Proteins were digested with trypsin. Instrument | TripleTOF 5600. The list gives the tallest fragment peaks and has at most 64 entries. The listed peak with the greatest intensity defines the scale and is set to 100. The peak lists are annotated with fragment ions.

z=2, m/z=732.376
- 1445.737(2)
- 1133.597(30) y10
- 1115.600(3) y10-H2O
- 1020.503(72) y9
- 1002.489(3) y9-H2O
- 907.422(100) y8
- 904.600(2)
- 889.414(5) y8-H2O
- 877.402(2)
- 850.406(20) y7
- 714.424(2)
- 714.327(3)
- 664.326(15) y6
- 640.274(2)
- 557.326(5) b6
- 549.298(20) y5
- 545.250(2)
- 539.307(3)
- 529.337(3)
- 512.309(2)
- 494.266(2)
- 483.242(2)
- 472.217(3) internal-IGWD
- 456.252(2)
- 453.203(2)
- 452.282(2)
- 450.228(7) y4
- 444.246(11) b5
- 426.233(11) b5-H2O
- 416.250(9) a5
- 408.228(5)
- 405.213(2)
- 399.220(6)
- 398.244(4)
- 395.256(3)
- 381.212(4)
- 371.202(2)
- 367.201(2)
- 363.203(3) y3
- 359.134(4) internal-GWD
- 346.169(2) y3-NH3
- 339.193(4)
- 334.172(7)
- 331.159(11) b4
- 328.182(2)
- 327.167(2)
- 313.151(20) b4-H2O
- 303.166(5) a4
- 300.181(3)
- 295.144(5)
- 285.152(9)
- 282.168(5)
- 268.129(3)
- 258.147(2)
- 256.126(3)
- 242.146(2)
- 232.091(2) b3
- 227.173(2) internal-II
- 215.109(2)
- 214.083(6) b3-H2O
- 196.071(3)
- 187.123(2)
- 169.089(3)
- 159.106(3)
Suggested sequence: GSSVIIGWDVSSTR 0.99
Modified residues: none; Chemical formula: C63H102N18O22; Share of listed intensity explained: 75%; Cleavages seen: 9 of 13; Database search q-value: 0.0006